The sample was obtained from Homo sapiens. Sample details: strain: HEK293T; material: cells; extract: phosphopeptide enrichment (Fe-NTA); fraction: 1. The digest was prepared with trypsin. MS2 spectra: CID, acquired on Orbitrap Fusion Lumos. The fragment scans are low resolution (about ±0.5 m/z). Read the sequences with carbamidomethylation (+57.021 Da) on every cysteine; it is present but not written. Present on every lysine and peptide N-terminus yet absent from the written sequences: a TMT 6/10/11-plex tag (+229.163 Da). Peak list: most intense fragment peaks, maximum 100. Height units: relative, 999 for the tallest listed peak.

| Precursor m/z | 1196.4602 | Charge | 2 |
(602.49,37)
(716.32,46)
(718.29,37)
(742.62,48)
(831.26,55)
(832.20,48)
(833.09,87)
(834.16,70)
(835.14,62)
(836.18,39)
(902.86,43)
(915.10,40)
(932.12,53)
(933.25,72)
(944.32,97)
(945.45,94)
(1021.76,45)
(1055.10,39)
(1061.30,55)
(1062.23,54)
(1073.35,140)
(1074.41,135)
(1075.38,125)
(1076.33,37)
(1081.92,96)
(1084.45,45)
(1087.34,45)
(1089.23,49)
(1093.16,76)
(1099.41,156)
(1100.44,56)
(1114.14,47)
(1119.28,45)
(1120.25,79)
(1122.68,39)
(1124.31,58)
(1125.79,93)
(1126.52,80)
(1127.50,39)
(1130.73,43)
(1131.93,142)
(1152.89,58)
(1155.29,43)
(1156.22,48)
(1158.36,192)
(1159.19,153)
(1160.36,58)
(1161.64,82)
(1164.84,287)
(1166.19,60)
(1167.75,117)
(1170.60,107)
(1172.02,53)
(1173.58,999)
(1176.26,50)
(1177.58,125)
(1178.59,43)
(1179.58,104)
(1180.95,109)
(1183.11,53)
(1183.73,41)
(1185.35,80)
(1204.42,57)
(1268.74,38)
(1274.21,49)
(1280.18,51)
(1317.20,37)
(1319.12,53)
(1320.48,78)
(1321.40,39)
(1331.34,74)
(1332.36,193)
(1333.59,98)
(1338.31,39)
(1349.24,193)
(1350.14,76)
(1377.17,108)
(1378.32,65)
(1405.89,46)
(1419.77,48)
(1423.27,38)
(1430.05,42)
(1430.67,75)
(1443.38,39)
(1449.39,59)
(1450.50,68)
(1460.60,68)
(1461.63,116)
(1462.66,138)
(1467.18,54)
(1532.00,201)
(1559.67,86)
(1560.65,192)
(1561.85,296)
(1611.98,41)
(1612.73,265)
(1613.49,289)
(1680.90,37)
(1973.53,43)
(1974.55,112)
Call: EDLEDLEEEEVS(+79.97)DMGNDD (50%)
Measured neutral mass: 2390.906 Da
Fragment ions: b4+ 716.32 | b5+ 831.26 | y7+ 833.09 | y8+ 932.12 | b6+ 944.32 | y9+ 1061.30 | b7+ 1073.35 | b10+ 1460.60 | b11+ 1559.67